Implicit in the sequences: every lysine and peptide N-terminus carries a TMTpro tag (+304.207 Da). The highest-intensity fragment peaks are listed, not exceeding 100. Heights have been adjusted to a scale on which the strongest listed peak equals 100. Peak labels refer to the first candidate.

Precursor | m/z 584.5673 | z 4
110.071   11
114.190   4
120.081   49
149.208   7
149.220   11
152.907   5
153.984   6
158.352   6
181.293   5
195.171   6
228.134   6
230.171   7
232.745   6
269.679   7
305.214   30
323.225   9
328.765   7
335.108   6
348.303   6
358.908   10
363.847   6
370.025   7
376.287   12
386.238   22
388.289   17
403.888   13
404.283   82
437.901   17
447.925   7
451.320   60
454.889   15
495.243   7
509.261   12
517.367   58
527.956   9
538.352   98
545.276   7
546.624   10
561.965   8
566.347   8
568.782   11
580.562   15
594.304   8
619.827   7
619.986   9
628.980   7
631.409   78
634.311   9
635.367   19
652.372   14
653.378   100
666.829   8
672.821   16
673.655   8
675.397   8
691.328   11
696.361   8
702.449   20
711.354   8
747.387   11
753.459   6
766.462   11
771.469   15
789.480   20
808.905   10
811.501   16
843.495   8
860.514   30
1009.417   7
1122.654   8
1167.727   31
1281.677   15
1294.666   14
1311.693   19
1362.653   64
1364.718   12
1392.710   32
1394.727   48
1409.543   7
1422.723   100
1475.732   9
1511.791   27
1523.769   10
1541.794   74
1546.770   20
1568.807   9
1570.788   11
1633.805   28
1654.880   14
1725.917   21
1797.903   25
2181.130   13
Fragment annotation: y1 451.320, y2 538.352, y2(2+) 269.679, y3 653.378, y4 766.462, y9 1362.653, y10 1475.732, y11 1546.770, y12 1633.805, b1 404.283, b2 517.367, b3 631.409, b4 702.449, b5 789.480, b6 860.514, b10 1294.666, b11 1422.723, b14 1797.903, y3-H2O 635.367, y9-H2O(2+) 672.821, b5-H2O 771.469, b6-NH3 843.495, a1 376.287, a11 1394.727, LN internal 228.134, imm. F 120.081, intact tag 305.214
Plausible peptides:
1. VLNASAIPEGQFIDSK with a calcium ion in place of two protons (+37.947 Da) (unlocalised), probability 90%
Precursor neutral mass: 2334.240 Da

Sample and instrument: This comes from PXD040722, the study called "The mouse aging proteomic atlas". The biological source of the sample is Mus musculus. Sample details: strain: C57BL/6J; genotype: wild type; mixed in run: ages 6, 15, 24 and 30 months. The proteins underwent trypsin digestion. Measurements were performed with Orbitrap Fusion Lumos as the instrument.